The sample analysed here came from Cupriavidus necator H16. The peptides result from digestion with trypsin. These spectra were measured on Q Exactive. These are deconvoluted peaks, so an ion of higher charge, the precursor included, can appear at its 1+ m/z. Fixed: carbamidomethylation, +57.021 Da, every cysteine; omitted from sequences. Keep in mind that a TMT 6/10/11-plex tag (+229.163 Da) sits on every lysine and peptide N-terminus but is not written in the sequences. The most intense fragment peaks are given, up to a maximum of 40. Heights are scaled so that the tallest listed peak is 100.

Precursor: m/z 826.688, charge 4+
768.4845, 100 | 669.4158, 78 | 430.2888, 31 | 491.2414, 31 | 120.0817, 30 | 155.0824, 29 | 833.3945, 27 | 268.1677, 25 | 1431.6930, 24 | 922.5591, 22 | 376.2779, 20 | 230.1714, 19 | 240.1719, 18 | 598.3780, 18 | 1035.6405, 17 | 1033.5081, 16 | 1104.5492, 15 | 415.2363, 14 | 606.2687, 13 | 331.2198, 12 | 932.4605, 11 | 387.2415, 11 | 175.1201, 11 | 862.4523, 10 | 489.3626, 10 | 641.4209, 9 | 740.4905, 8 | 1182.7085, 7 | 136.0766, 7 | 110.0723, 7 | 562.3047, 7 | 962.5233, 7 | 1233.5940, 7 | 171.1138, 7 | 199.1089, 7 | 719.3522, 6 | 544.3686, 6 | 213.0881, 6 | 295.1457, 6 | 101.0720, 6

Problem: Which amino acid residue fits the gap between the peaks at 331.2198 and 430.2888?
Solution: The spacing comes out at 99.0690. That corresponds to valine (V), residue mass 99.0684.

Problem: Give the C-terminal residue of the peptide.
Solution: Arginine, written R.

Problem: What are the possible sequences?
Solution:
  TVPAAVPGIFFLSGGQTPTEATVNLDAMNR (high, 99%)

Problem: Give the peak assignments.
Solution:
Imm-Q	101.0720
Imm-F	120.0817
int. PG	155.0824
int. AV	171.1138
y1	175.1201
int. TP	199.1089
intact tag	230.1714
int. VPA	268.1677
int. FF	295.1457
b1	331.2198
int. PGIF	415.2363
b2	430.2888
y4	491.2414
int. PGIFF	562.3047
b4	598.3780
y5	606.2687
a5	641.4209
b5	669.4158
y6	719.3522
a6	740.4905
b6	768.4845
y7	833.3945
b8	922.5591
y8	932.4605
y9	1033.5081
b9	1035.6405
y10	1104.5492
b10	1182.7085
y11	1233.5940
y13	1431.6930